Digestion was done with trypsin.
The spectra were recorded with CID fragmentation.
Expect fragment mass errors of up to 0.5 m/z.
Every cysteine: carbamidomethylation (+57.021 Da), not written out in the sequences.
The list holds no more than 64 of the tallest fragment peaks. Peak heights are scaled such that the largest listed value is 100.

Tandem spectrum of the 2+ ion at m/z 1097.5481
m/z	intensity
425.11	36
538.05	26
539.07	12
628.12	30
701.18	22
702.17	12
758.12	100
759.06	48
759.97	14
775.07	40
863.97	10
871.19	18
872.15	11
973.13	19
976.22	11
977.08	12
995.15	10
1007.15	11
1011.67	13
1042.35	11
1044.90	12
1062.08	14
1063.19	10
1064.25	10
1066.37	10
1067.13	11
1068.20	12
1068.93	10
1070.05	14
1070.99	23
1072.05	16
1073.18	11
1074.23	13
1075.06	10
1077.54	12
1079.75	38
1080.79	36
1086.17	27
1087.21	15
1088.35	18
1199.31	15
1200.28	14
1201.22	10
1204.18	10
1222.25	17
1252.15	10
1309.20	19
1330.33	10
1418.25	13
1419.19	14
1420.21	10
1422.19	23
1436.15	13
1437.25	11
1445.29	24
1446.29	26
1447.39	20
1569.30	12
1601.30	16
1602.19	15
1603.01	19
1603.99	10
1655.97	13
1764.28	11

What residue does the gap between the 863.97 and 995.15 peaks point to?
Gap: 131.18 | Match: methionine (M) | Residue mass: 131.04

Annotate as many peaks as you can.
y(3) 425.11, y(4) 538.05, y(5) 701.18, y(6) 758.12, y(7) 871.19, y(9) 1086.17, y(10) 1199.31, y(11) 1330.33, y(12) 1445.29, b(9) 863.97, b(10) 995.15, b(12) 1222.25, b(10)-18 977.08, b(12)-18 1204.18, precursor-18^2 1088.35, y(4)+i 539.07, y(5)+i 702.17, y(6)+i 759.06, y(7)+i 872.15, y(9)+i 1087.21, y(10)+i 1200.28, y(12)+i 1446.29

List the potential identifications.
LSSAAYGVDMLNTIGYIYSR [very high, 99%]

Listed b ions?
b9, b10 and b12.